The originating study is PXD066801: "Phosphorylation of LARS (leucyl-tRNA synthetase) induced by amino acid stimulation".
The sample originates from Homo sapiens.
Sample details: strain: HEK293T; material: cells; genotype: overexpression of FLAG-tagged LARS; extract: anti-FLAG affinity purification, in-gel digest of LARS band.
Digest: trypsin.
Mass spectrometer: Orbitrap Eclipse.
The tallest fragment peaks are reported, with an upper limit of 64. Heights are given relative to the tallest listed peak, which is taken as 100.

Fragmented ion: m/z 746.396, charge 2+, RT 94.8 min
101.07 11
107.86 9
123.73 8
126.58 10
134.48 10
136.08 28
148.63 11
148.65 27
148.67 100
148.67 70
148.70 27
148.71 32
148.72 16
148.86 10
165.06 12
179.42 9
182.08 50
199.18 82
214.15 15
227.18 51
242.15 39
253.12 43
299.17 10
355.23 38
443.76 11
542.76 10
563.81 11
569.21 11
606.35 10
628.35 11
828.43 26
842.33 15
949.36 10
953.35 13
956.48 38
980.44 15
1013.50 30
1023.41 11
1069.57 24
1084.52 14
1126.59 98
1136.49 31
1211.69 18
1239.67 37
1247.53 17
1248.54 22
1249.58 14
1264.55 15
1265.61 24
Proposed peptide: LLAETHYQLGLAY, firm, 99%
PTMs: none
Bonds covered: 7 of 12
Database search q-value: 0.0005
Stretches of unproven order: A3-Y7
Peak labels:
immonium Q: 101.07
immonium Y: 136.08
y1: 182.08
a2: 199.18
int(QL-CO): 214.15
b2: 227.18
int(QL): 242.15
y2: 253.12
int(QLG): 299.17
int(LGLA): 355.23
b10++: 563.81
b7: 828.43
b8: 956.48
b9: 1069.57
b10: 1126.59
b11: 1239.67
y11: 1265.61